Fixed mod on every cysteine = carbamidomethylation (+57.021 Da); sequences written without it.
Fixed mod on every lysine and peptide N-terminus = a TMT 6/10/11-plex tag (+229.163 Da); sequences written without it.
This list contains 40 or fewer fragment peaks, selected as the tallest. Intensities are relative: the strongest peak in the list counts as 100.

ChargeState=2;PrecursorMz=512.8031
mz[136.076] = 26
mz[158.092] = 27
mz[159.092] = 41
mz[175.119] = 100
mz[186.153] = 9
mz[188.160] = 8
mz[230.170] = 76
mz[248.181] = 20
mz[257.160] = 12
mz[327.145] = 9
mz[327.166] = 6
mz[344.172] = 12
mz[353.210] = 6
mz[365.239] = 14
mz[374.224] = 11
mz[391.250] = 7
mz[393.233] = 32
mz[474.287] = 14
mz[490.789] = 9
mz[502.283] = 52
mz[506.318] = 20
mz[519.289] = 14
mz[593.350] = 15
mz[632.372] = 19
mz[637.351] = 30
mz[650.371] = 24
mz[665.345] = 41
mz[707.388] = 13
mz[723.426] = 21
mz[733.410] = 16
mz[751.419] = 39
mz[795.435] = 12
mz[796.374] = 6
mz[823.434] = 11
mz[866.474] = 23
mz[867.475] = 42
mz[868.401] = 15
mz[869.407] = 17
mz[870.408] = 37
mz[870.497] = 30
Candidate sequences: {"YISGTVR": "98%"}
PTMs: only the fixed ones | Formula: C43[13C]4H78N11[15N]O13 | Theoretical neutral mass: 1023.5916 Da | Precursor error: +0.1 ppm | Intensity explained: 49% | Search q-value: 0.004 | Protein: Brefeldin A-inhibited guanine nucleotide-exchange protein 1 (ARFGEF1, Q9Y6D6) | Organism: Homo sapiens | Observed mass: 1023.592 Da
Peak annotations: 175.119 (y1), 519.289 (y5), 632.372 (y6), 393.233 (b1), 506.318 (b2), 593.350 (b3), 650.371 (b4), 751.419 (b5), 158.092 (y1-NH3), 257.160 (y2-NH3), 733.410 (b5-H2O), 365.239 (a1), 723.426 (a5), 136.076 (Imm-Y), 230.170 (cleaved tag)

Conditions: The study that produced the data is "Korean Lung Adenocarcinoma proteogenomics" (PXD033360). Derived from Homo sapiens. Sample conditions: material: lung tissue; clinical group: never-smoker lung adenocarcinoma without EGFR or ALK alteration; extract: tryptic peptides, high-pH reversed-phase fraction, global proteome; fraction: 1. The protease here was trypsin. Instrument: Q Exactive (fragmentation by HCD).